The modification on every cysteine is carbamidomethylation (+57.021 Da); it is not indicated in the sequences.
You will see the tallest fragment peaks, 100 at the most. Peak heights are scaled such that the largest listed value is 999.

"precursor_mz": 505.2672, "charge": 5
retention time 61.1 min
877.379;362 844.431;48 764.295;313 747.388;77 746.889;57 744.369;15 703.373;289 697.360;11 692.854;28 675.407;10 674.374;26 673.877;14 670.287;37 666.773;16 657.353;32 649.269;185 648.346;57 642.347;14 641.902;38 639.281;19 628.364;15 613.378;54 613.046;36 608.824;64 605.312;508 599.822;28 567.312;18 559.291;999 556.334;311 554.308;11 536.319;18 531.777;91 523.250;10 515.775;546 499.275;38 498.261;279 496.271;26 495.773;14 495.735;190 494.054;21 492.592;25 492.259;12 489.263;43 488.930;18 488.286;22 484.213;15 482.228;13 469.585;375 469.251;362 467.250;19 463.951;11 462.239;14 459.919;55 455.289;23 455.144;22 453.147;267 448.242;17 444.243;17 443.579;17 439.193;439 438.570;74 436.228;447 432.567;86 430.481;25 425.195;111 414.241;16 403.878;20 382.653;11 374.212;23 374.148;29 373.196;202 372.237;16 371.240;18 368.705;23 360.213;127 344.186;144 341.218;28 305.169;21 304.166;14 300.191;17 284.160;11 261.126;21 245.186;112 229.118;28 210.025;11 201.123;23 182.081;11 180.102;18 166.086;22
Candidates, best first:
- RTRFPQFEFPVSPGKPGQRSGF (90%)
Modifications: none; Chemical formula: C116H172N34O30; Precursor error: +0.7 ppm; Explained intensity: 56%; Backbone bonds with an ion: 6 of 21; Species: Chlamydomonas reinhardtii; Measured neutral mass: 2521.300 Da
Peak assignments: 166.086 [y1], 284.160 [int PVS], 344.186 [y10+++], 373.196 [y11+++], 403.878 [b9+++], 436.228 [b10+++], 438.570 [y13+++], 469.251 [b11+++], 469.585 [b11+++ isotope], 498.261 [b12+++], 515.775 [y10++], 531.777 [b8++], 559.291 [y11++], 599.822 [y12-H2O++], 605.312 [b9++], 608.824 [y12++], 648.346 [y13-H2O++], 657.353 [y13++], 703.373 [b11++], 746.889 [b12++], 747.388 [b12++ isotope]

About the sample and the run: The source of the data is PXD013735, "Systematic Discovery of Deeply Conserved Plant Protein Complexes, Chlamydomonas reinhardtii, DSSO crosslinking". The sample originates from Chlamydomonas reinhardtii. Experimental condition: run type: fraction series; strain: UTEX 90; material: whole-cell native extract; treatment: DSSO crosslinking (0.5 mM, 1 hour); extract: size exclusion chromatography fraction of native extract; fraction: SEC fraction 14. Cleaved with chymotrypsin. Setup: Orbitrap Fusion Lumos, CID.